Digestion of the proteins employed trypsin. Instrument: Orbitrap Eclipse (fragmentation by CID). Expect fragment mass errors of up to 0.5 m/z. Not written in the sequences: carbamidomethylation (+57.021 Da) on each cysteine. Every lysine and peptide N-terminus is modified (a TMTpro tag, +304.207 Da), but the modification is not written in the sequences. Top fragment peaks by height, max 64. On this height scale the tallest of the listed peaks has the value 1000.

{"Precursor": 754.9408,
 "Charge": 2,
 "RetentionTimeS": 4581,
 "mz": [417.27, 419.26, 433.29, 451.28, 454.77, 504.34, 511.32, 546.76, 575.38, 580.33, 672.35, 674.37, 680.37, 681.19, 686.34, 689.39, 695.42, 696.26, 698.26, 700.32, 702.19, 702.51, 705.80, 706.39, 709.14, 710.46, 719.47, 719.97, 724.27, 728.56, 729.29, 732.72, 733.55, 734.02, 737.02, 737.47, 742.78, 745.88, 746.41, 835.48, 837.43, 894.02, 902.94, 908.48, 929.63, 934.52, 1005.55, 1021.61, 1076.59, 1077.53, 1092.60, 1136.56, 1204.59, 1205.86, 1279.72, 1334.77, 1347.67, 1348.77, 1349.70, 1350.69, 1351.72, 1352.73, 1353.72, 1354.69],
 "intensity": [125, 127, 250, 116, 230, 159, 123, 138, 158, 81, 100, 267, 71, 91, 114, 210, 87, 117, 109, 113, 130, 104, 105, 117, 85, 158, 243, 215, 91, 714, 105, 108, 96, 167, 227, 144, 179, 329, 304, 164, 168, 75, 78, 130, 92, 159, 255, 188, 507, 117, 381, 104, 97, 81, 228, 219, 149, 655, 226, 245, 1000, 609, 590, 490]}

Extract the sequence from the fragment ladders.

Charge 2+ and m/z 754.9408 put the neutral mass of the precursor at 1507.867 Da.

y ions: C-terminus first, starting mass water plus a proton (19.018):
y(n) 417.27: +398.25 = an unread stretch
y(n) 672.35: +255.08 = possibly R + V (order not shown)
y(n) 835.48: +163.13 = Y
y(n) 934.52: +99.04 = V
y(n) 1005.55: +71.03 = A
y(n) 1076.59: +71.04 = A
Taking the last y ion from MH+ leaves 432.28 = Q with the terminal +304.21

b series (read from the N-terminus; start 1.007, a proton):
b1 433.29: +432.28 = Q with the terminal +304.21
b2 504.34: +71.05 = A
b3 575.38: +71.04 = A
b4 674.37: +98.99 = V
b5 837.43: +163.06 = Y
b6 908.48: +71.05 = A
b7 1021.61: +113.13 = L/I
b8 1092.60: +70.99 = A
b10 1334.77: +242.17 = possibly E + L/I, or N + Q (order not shown)
MH+ - H2O - last b ion: 156.09 = R

Sequence with mass gaps: QAAVYALA(242.17 Da)R. Leu and Ile weigh the same, so both are written L.

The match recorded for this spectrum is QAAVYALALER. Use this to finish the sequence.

242.17 Da is LE, whose residues add up to 242.127.
Its calculated mass is 1507.868 Da, and the precursor gives 1507.867.

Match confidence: 99%
Assigned peaks:
417.27: y3+
672.35: y6+
835.48: y7+
934.52: y8+
1005.55: y9+
1076.59: y10+
433.29: b1+
504.34: b2+
575.38: b3+
674.37: b4+
837.43: b5+
908.48: b6+
1021.61: b7+
1092.60: b8+
1334.77: b10+
745.88: prec-H2O++
1077.53: y10+ isotope